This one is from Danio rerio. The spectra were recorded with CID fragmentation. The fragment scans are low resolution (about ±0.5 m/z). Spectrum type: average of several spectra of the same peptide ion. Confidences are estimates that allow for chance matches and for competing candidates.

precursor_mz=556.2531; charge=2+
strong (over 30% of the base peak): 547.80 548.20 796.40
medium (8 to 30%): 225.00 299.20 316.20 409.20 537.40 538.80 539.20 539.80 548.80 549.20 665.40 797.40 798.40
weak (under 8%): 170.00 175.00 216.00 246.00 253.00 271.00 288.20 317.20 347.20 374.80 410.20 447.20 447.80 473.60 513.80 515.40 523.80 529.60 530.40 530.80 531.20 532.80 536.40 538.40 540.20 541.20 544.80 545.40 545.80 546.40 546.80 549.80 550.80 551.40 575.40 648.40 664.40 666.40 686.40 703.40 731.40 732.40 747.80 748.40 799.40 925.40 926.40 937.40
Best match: WEMQQYAR (prob. 99%)
Modifications: none
Formula: C49H70N14O14S
Cleavages seen: 6 of 7
Stretches of unproven order: Y6-A7
Annotation: 796.40 is y6; 548.20 is parent-NH3²⁺; 797.40 is y6 13C; 316.20 is b2; 665.40 is y5; 537.40 is y4; 409.20 is y3; 666.40 is y5 13C; 447.20 is b3; 925.40 is y7; 648.40 is y5-NH3; 410.20 is y3 13C; 575.40 is b4; 937.40 is b7; 288.20 is a2; 703.40 is b5; 926.40 is y7 13C